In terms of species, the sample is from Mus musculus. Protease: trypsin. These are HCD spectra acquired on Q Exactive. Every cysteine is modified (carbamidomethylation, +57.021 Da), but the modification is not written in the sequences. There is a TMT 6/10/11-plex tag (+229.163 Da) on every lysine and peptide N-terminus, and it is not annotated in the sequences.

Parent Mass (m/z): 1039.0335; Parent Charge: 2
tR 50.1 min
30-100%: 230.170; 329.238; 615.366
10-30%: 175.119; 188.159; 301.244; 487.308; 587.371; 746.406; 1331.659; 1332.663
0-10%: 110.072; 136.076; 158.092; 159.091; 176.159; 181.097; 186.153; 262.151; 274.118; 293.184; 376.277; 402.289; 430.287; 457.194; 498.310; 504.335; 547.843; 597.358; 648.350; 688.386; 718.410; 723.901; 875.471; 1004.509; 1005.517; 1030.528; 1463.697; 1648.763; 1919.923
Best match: VTGQMPTEEQVSWLSR, secure, 99%
PTMs: only the fixed ones
Chemical formula: C87[13C]4H146N23[15N]O29S
Explained intensity: 79%
Cleavages seen: 10 of 15
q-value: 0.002
Source protein: Citrate synthase, mitochondrial (Cs, Q9CZU6)
Measured neutral mass: 2076.052 Da
Fragment matches: 230.170 is cleaved tag, 615.366 is b4, 329.238 is b1, 301.244 is a1, 746.406 is b5, 1332.663 is y11 iso1, 1331.659 is y11, 587.371 is a4, 175.119 is y1, 487.308 is b3, 430.287 is b2, 718.410 is a5, 875.471 is y7, 159.091 is immonium W, 457.194 is internal PTEE, 262.151 is y2, 597.358 is b4-H2O, 158.092 is y1-NH3, 1030.528 is precursor-NH3²⁺, 274.118 is internal SW, 402.289 is a2, 648.350 is y5, 1004.509 is y8